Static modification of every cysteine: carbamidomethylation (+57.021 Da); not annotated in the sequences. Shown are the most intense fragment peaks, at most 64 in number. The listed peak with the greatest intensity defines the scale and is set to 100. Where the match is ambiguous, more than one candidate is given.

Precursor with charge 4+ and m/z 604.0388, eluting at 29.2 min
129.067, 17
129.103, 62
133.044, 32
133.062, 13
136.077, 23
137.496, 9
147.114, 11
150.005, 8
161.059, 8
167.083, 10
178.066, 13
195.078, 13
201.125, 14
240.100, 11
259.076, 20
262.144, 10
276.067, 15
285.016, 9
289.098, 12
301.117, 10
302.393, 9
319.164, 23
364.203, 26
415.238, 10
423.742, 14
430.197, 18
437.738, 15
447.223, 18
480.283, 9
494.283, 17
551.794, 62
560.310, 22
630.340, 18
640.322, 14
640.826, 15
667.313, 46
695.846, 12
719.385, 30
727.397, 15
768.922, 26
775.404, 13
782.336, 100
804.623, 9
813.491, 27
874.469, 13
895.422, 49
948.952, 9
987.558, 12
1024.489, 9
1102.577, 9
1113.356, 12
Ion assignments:
mz,ion
147.114,y1 +K
262.144,y2 +D
319.164,y3 +G
447.223,y4 +Q
667.313,y6 +GY
782.336,y7 +D
895.422,y8 +I
775.404,b7
874.469,b8 +V
437.738,b8^2+
987.558,b9 +I
494.283,b9^2+
1102.577,b10 +D
551.794,b10^2+
695.846,b12^2+ +CQ
129.103,y1-H2O
430.197,y4-NH3
201.125,internal TV
276.067,internal DC
289.098,internal CQ
301.117,internal QGD
133.044,immonium C(cam)
136.077,immonium Y
Ranking:
  KSSKNETVIDCQQIDGYQGDK, probability 99%
Measured neutral mass: 2412.126 Da

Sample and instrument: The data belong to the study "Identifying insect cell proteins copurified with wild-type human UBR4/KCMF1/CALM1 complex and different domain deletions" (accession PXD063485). The sample was sourced from Trichoplusia ni. The sample: strain: High Five cells; material: purified recombinant human UBR4/KCMF1/CALM1 complex with copurified insect proteins; extract: HisTrap affinity and size-exclusion purification. The protease here was trypsin. For these measurements the instrument was Orbitrap Exploris 480 and fragmentation was done by HCD.